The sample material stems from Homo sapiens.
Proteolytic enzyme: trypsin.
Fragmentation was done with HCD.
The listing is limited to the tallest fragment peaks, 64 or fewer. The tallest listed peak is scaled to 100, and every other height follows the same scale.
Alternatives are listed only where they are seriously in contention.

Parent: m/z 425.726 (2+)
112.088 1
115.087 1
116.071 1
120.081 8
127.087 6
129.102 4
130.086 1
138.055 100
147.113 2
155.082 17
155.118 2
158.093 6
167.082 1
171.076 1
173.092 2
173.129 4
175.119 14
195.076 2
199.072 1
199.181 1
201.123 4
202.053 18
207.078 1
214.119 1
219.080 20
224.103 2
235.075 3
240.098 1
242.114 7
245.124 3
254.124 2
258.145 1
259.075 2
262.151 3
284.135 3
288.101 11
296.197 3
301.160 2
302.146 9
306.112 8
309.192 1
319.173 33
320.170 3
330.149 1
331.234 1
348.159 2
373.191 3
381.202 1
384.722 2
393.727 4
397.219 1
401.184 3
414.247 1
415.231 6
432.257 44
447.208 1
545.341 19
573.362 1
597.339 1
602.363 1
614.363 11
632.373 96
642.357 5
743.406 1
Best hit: AM(ox)SLLGSR, 0.99
PTMs: oxidation on M2; Formula: C34H63N11O12S; Theoretical neutral mass: 849.4378 Da; Share of listed intensity explained: 64%; Bond coverage: 6 of 7; Source protein: Probable helicase senataxin (SETX, Q7Z333); Protein's organism: Homo sapiens; Order not shown by the fragments: A1-M2
Ions assigned:
112.088 1 imm(R-NH3)
115.087 1 none
116.071 1 none
120.081 8 none
127.087 6 none
129.102 4 none
130.086 1 none
138.055 100 none
147.113 2 none
155.082 17 b2-CH4SO
155.118 2 none
158.093 6 y1-NH3
167.082 1 none
171.076 1 none
173.092 2 none
173.129 4 internal-SL-CO
175.119 14 y1
195.076 2 none
199.072 1 none
199.181 1 none
201.123 4 internal-SL
202.053 18 none
207.078 1 internal-M(ox)S-CO
214.119 1 none
219.080 20 b2
224.103 2 none
235.075 3 internal-M(ox)S
240.098 1 none
242.114 7 b3-CH4SO
245.124 3 y2-NH3
254.124 2 none
258.145 1 internal-LGS
259.075 2 none
262.151 3 y2
284.135 3 none
288.101 11 b3-H2O
296.197 3 none
301.160 2 y3-H2O
302.146 9 y3-NH3
306.112 8 b3
309.192 1 none
319.173 33 y3
320.170 3 none
330.149 1 internal-M(ox)SL-H2O
331.234 1 none
348.159 2 internal-M(ox)SL
373.191 3 none
381.202 1 y7-H2O(2+)
384.722 2 none
393.727 4 prec-CH4SO(2+)
397.219 1 none
401.184 3 b4-H2O
414.247 1 y4-H2O
415.231 6 y4-NH3
432.257 44 y4
447.208 1 none
545.341 19 y5
573.362 1 none
597.339 1 none
602.363 1 none
614.363 11 y6-H2O
632.373 96 y6
642.357 5 none
743.406 1 none